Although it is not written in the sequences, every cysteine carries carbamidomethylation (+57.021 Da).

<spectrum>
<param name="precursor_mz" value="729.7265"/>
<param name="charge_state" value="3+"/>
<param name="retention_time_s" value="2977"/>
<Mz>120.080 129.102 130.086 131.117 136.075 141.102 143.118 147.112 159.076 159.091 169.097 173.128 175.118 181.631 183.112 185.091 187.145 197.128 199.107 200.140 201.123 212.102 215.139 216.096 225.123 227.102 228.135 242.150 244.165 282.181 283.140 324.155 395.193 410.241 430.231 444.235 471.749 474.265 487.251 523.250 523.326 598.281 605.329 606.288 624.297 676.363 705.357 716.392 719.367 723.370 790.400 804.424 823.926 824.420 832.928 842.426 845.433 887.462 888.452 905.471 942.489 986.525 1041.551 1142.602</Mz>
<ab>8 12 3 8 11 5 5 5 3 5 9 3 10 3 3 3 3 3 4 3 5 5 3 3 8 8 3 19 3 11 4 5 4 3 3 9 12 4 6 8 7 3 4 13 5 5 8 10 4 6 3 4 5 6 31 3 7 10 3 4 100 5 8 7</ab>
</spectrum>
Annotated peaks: y1 = 175.118, y4 = 474.265, y6 = 716.392, y7 = 845.433, y8 = 942.489, y8^2 = 471.749, y9 = 1041.551, y10 = 1142.602, y15^2 = 832.928, b2 = 242.150, b4 = 410.241, b5 = 523.326, y15-H2O^2 = 823.926, y15-NH3^2 = 824.420, b2-NH3 = 225.123, int(PA-CO) = 141.102, int(PA) = 169.097, int(TV-CO) = 173.128, int(TV-H2O) = 183.112, int(VP) = 197.128, int(PE-CO) = 199.107, int(TV) = 201.123, int(PE) = 227.102, int(PAL) = 282.181, int(PPE) = 324.155, int(PPEA) = 395.193, int(PPEAQ) = 523.250, int(PALPPE) = 605.329, int(PPEAQT) = 624.297
Sequence: LQPALPPEAQTVPELEEVAR [99%]
Formula: C97H159N25O32
Monoisotopic mass: 2186.1583 Da
Precursor mass error: -0.3 ppm
Intensity explained: 64%
Bonds covered: 10 of 19
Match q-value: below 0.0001
From protein: RelA-associated inhibitor (Ppp1r13l, Q5I1X5)
Location: 489-508
Residues whose order the peaks leave open: L1-Q2, P3-A4, P6-Q10, L15-E16, E17-A19

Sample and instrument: Organism(s): Mus musculus. The sample: material: keratinocytes; genotype: Cre-inducible TurboID-MAP3K1 transgenic. enzyme=trypsin. Tandem mass spectra were obtained on Orbitrap Eclipse by means of HCD fragmentation.